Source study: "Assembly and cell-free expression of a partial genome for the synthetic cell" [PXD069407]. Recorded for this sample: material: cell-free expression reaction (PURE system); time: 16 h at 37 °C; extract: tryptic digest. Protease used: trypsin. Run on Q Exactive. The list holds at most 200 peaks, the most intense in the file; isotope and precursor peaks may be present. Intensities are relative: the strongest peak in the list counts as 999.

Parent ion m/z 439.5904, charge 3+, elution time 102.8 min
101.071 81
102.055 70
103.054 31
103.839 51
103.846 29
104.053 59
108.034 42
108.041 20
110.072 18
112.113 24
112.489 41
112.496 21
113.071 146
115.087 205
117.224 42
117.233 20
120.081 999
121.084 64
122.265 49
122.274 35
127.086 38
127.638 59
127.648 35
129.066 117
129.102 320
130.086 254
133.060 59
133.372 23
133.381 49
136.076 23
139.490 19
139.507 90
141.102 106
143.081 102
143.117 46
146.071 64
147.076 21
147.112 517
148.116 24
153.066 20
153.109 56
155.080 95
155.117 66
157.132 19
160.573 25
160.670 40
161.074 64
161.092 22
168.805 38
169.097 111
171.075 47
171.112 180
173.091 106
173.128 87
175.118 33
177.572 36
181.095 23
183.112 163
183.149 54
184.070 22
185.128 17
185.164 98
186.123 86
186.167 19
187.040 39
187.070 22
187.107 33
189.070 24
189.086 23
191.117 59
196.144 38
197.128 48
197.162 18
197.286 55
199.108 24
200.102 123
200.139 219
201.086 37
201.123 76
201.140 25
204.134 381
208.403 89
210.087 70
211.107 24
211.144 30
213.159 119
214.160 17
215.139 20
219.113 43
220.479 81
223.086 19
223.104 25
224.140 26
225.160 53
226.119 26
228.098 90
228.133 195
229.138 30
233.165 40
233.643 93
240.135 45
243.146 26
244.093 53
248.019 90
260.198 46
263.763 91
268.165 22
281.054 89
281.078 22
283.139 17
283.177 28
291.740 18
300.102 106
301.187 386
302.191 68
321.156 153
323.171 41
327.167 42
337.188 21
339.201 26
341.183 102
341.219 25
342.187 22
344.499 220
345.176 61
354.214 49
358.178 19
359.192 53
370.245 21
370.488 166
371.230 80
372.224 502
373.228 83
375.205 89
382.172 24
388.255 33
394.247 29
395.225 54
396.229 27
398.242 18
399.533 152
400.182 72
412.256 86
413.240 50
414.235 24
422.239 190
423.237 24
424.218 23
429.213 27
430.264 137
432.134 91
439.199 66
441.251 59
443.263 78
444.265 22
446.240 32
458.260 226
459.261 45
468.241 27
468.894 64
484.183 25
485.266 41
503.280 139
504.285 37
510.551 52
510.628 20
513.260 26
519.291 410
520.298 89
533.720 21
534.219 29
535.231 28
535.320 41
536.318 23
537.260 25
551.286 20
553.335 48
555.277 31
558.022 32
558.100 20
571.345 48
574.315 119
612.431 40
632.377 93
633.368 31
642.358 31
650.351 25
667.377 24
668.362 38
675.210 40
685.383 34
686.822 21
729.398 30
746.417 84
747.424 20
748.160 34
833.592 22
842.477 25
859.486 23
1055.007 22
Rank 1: LGSTVINLFAPGK (prob. 99%)
Calculated mass: 1315.7500 Da
Error: -0.5 ppm
Bond coverage: 10 of 12
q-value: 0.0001
Neutral mass: 1315.749 Da
What each peak is:
Imm-F: 120.081
Imm-F isotope: 121.084
y1-H2O: 129.102
y1-NH3: 130.086
a2: 143.117
y1: 147.112
y1 isotope: 148.116
b2: 171.112
y2-H2O: 186.123
y2-NH3: 187.107
y2: 204.134
int(APG): 226.119
b3-H2O: 240.135
y3-H2O: 283.177
y3: 301.187
y3 isotope: 302.191
b4-H2O: 341.183
int(INL): 341.219
b4-H2O isotope: 342.187
int(GSTV): 345.176
y4-H2O: 354.214
b4: 359.192
y4: 372.224
y4 isotope: 373.228
int(NLF): 375.205
a5: 430.264
int(NLFA): 446.240
b5: 458.260
b5 isotope: 459.261
y5: 519.291
y5 isotope: 520.298
b6-H2O: 553.335
b6: 571.345
y6: 632.377
b7-H2O: 667.377
b7-NH3: 668.362
b7: 685.383
y7-NH3: 729.398
y7: 746.417
y7 isotope: 747.424
y8-NH3: 842.477